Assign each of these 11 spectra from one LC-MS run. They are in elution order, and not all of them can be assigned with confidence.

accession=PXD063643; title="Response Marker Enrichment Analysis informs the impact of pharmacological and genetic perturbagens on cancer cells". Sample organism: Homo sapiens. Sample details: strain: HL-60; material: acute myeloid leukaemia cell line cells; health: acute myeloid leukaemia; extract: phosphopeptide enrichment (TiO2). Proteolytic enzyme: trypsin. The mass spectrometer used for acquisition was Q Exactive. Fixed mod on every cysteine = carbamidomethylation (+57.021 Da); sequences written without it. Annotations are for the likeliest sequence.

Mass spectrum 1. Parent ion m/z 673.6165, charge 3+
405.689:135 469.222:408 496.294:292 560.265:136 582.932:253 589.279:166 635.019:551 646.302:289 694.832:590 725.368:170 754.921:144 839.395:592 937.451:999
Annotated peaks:
- y4, 496.294
- y6, 725.368
- y8, 937.451
- y8 2+, 469.222
- y14 2+, 839.395
Peptide call: SSS[Phospho]PCRTPEPDNDAHLR (confidence 60%) or S[Phospho]SSPCRTPEPDNDAHLR (confidence 15%) or SS[Phospho]SPCRTPEPDNDAHLR (confidence 15%)
The doubt is over which residue is modified.
Protein: Ubiquitin carboxyl-terminal hydrolase 20 (USP20, Q9Y2K6)

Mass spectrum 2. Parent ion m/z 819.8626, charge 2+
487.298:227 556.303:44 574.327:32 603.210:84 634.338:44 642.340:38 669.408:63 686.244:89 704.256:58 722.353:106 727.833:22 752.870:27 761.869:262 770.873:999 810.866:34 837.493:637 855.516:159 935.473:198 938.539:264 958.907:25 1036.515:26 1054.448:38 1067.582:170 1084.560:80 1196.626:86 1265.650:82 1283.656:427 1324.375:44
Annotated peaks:
- y4, 487.298
- y8, 935.473
- y9, 1036.515
- b5, 603.210
- b6, 704.256
- y6-H3PO4, 669.408
- y8-H3PO4, 837.493
- y9-H3PO4, 938.539
- y10-H3PO4, 1067.582
- y11-H3PO4, 1196.626
- y12-H3PO4, 1283.656
- y12-H3PO4 2+, 642.340
- y13-H3PO4 2+, 722.353
- b6-H2O, 686.244
- b10-H3PO4, 1054.448
- parent-H3PO4 2+, 770.873
- parent-H2O 2+, 810.866
Peptide call: PCSEETPAIS[Phospho]PSKR (confidence 99%)
Calculated monoisotopic mass: 1637.7120 Da | Protein: Isoform 2 of Deoxyuridine 5'-triphosphate nucleotidohydrolase, mitochondrial (DUT, P33316-2)

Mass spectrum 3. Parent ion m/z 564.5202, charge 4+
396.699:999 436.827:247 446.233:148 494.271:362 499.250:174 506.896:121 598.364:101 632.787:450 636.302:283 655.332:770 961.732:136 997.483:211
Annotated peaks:
- b5, 499.250
- b7, 655.332
- b8 2+, 396.699
- b9 2+, 446.233
- y9-H3PO4, 997.483
Peptide call: RGPGMGVHVPATPQGS[Phospho]PMKDR (confidence 80%) or RGPGMGVHVPAT[Phospho]PQGSPMKDR (confidence 10%)
The doubt is over which residue is modified.
Protein: Tubulin-specific chaperone cofactor E-like protein (TBCEL, Q5QJ74)

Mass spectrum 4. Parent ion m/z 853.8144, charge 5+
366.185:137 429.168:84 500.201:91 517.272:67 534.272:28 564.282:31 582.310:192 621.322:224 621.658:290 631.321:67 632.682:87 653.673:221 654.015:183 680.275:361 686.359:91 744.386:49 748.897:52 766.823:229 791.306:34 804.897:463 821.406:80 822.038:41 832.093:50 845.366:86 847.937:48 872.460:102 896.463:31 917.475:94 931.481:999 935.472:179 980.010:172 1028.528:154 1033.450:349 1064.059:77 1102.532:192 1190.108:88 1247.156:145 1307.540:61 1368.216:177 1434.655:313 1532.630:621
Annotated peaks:
- y6, 680.275
- y9, 1033.450
- y14, 1532.630
- y14 2+, 766.823
- b10, 1102.532
- b18 2+, 931.481
- b18 3+, 621.322
- b19 2+, 980.010
- b19 3+, 653.673
- b20 2+, 1028.528
- y7-NH3, 791.306
- y9-H3PO4, 935.472
- y14-H3PO4, 1434.655
- int. PESDA, 500.201
- int. PPPPQN, 631.321
- b18 3+ M+1, 621.658
Peptide call: VHEPPREDAAPTKPAPPAPPPPQNLQPESDAPQQPGSS[Phospho]PR (confidence 45%) or VHEPPREDAAPTKPAPPAPPPPQNLQPESDAPQQPGS[Phospho]SPR (confidence 15%)
The doubt is over which residue is modified.

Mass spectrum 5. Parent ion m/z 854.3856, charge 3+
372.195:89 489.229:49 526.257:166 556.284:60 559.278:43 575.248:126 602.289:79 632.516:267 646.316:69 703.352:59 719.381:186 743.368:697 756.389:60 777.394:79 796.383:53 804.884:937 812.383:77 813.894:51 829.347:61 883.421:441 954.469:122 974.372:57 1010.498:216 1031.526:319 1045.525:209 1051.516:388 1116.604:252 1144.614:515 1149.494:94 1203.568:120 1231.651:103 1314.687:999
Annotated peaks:
- y5, 559.278
- y6, 646.316
- y7, 743.368
- y7 2+, 372.195
- y11, 1149.494
- y11 2+, 575.248
- b7, 719.381
- b10, 1031.526
- b11, 1144.614
- b12, 1231.651
- y8-H3PO4, 812.383
- y9-H3PO4, 883.421
- y10-H3PO4, 954.469
- y11-H3PO4, 1051.516
- y11-H3PO4 2+, 526.257
- b13-H3PO4, 1314.687
- b16-H3PO4 2+, 777.394
Peptide call: SGLAFSRPSQLST[Phospho]PAAS[Phospho]PSASEPR (confidence 80%) or SGLAFSRPSQLS[Phospho]TPAAS[Phospho]PSASEPR (confidence 10%)
The doubt is over which residue is modified.
Protein: F-box/WD repeat-containing protein 9 (FBXW9, Q5XUX1)

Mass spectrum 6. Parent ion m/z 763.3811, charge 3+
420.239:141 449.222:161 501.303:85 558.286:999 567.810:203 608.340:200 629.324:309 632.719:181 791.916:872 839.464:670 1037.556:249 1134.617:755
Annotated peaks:
- y5, 558.286
- y6, 629.324
- y8, 839.464
- y8 2+, 420.239
- y10, 1037.556
- y11, 1134.617
- y11 2+, 567.810
- b7, 608.340
- y16-H3PO4 2+, 791.916
Peptide call: GPAAPLTPGPQS[Phospho]PPTPLAPGQEK (confidence 90%)
Calculated monoisotopic mass: 2287.1250 Da | Protein: Deformed epidermal autoregulatory factor 1 homolog (DEAF1, O75398)

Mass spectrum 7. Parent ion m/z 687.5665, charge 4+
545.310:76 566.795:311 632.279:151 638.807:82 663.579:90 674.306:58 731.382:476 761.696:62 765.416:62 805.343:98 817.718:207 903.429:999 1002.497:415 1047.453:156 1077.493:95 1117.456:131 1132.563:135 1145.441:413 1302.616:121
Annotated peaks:
- y5, 731.382
- y7, 903.429
- y8, 1002.497
- y10, 1302.616
Peptide call: AKS[Phospho]VEDDAEGHLIYHVGDWLQER (confidence 55%)

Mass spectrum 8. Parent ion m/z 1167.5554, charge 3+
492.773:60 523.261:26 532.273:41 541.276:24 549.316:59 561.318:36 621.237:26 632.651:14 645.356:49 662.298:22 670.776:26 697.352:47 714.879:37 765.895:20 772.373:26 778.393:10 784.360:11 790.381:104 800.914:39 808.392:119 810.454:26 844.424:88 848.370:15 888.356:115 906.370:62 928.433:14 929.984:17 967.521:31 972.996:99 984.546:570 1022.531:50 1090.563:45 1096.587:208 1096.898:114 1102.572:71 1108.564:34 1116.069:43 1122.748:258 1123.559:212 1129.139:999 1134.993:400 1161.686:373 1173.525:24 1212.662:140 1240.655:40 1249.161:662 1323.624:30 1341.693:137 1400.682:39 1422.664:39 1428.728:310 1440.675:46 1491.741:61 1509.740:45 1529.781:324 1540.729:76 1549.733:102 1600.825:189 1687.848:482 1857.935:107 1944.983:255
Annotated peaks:
- y4, 532.273
- y5, 645.356
- y8, 984.546
- y8 2+, 492.773
- y9 2+, 549.316
- y10, 1212.662
- y11, 1341.693
- y12, 1428.728
- y12 2+, 714.879
- y13, 1529.781
- y14, 1600.825
- y14 2+, 800.914
- y15, 1687.848
- y15 2+, 844.424
- y17, 1857.935
- y18, 1944.983
- y18 2+, 972.996
- y19 2+, 1022.531
- y24 2+, 1249.161
- y28 2+, 1509.740
- b29 2+, 1549.733
- y8-NH3, 967.521
- y24-NH3 2+, 1240.655
- b5-H3PO4, 541.276
- b5-H2O, 621.237
- b8-H3PO4, 906.370
- b11-H3PO4, 1173.525
- b12-H2O 2+, 670.776
- b29-H2O 2+, 1540.729
- int. PNKIED, 697.352
Peptide call: EVS[Phospho]SRPST[Phospho]PGLSVVSGISATSEDIPNKIEDLR (confidence 35%) or EVSS[Phospho]RPST[Phospho]PGLSVVSGISATSEDIPNKIEDLR (confidence 30%) or EVS[Phospho]SRPS[Phospho]TPGLSVVSGISATSEDIPNKIEDLR (confidence 10%) or EVSS[Phospho]RPS[Phospho]TPGLSVVSGISATSEDIPNKIEDLR (confidence 10%)
The doubt is over which residue is modified.
Protein: GTPase-activating protein and VPS9 domain-containing protein 1 (GAPVD1, Q14C86)

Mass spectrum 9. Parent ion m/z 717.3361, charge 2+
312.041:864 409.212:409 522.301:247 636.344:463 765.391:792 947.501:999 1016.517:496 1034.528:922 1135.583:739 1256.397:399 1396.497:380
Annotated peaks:
- y3, 409.212
- y4, 522.301
- y5, 636.344
- y6, 765.391
- y8-H3PO4, 947.501
- y9-H3PO4, 1034.528
- y10-H3PO4, 1135.583
Peptide call: SLTSS[Phospho]LENIFSR (confidence 95%) or SLTS[Phospho]SLENIFSR (confidence 5%)
The doubt is over which residue is modified.
Calculated monoisotopic mass: 1432.6599 Da | Protein: TBC1 domain family member 4 (TBC1D4, O60343)

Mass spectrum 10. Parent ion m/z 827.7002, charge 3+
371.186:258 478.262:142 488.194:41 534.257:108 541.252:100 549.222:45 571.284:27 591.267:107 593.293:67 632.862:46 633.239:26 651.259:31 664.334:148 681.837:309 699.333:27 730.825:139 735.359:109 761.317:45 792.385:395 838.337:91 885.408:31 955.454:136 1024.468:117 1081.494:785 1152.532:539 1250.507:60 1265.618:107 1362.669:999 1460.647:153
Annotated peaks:
- y4, 478.262
- y5, 593.293
- y6, 664.334
- y7, 735.359
- y8, 792.385
- y9, 955.454
- y12, 1250.507
- y14, 1460.647
- y14 2+, 730.825
- b3, 371.186
- b4, 534.257
- b5, 591.267
- y10-H3PO4, 1024.468
- y11-H3PO4, 1081.494
- y11-H3PO4 2+, 541.252
- y12-H3PO4, 1152.532
- y13-H3PO4, 1265.618
- y14-H3PO4, 1362.669
- y14-H3PO4 2+, 681.837
Peptide call: [Acetyl]-SLQYGAEETPLAGS[Phospho]YGAADSFPK (confidence 99%)
Calculated monoisotopic mass: 2480.0785 Da | Protein: Ras-related GTP-binding protein C (RRAGC, Q9HB90)

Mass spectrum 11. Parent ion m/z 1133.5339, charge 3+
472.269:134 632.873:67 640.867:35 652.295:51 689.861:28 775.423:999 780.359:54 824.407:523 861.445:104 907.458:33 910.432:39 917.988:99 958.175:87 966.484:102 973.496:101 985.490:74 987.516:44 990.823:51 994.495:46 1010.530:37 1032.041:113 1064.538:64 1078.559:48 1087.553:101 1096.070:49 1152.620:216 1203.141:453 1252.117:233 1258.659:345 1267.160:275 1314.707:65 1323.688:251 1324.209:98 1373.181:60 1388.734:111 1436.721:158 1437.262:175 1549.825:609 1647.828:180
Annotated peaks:
- y4, 472.269
- y9, 1064.538
- y12 2+, 689.861
- y15, 1647.828
- y15 2+, 824.407
- y17 2+, 910.432
- y23 2+, 1252.117
- y11-H3PO4, 1152.620
- y12-H3PO4 2+, 640.867
- y15-H3PO4, 1549.825
- y15-H3PO4 2+, 775.423
- y17-H3PO4 2+, 861.445
- y18-H3PO4 2+, 917.988
- y20-H3PO4 2+, 1032.041
- y21-H3PO4 2+, 1096.070
- y23-H3PO4 2+, 1203.141
- y24-H3PO4 2+, 1267.160
- y25-H3PO4 2+, 1323.688
Peptide call: SSSS[Phospho]PELQTLQDILGDPGDKADVGRLS[Phospho]PEVK (confidence 55%) or SSS[Phospho]SPELQTLQDILGDPGDKADVGRLS[Phospho]PEVK (confidence 15%) or SS[Phospho]SSPELQTLQDILGDPGDKADVGRLS[Phospho]PEVK (confidence 15%) or S[Phospho]SSSPELQTLQDILGDPGDKADVGRLS[Phospho]PEVK (confidence 5%)
The doubt is over which residue is modified.
Protein: Tuberin (TSC2, P49815)